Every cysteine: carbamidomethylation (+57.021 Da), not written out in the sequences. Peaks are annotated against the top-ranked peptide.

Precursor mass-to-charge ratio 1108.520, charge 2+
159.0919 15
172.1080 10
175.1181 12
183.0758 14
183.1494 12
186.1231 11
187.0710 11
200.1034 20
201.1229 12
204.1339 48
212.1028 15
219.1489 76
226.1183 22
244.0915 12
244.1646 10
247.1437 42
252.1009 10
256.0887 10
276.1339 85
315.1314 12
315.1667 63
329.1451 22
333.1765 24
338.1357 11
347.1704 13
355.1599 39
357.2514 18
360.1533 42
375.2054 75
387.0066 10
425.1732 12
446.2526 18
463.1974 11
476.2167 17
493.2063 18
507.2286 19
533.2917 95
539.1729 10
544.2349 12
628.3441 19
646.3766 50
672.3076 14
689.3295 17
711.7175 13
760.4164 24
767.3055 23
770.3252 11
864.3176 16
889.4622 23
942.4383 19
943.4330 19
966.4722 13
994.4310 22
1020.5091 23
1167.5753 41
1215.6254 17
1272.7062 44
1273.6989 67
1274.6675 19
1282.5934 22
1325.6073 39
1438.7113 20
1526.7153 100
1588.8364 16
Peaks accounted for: 204.1339 (y2), 333.1765 (y3), 533.2917 (y5), 646.3766 (y6), 760.4164 (y7), 889.4622 (y8), 1020.5091 (y9), 1167.5753 (y10), 1282.5934 (y11), 1526.7153 (y13), 247.1437 (b2), 375.2054 (b3), 689.3295 (b6), 186.1231 (y2-H2O), 315.1667 (y3-H2O), 219.1489 (a2), 172.1080 (internal QA-CO), 187.0710 (internal EG), 200.1034 (internal QA), 201.1229 (internal IS), 212.1028 (internal NP), 244.0915 (internal EN), 276.1339 (internal FQ), 315.1314 (internal AEN), 329.1451 (internal QAE), 347.1704 (internal FQA), 360.1533 (internal PFD), 476.2167 (internal FQAE), 767.3055 (internal PFDFME)
Peptide matches:
* VFQAENPFDFMENISLEGK picked at isotope +1 0.85
Modified residues: none; Monoisotopic mass: 2214.0303 Da; Share of listed intensity explained: 61%; Bonds covered: 12 of 18; Source protein: Ribonucleoside-diphosphate reductase subunit M2 B (RRM2B, Q7LG56); Residues: 302-320; Protein's organism: Homo sapiens; Measured neutral mass: 2215.025 Da (M+1 peak)

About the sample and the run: In terms of species, the sample is from Homo sapiens. Recorded for this sample: material: colon mucosa biopsy (sigmoid); clinical group: healthy control; method: nanoLC C18, Q Exactive Plus, positive DDA, label-free. The proteins underwent trypsin digestion. The fragments were produced by HCD.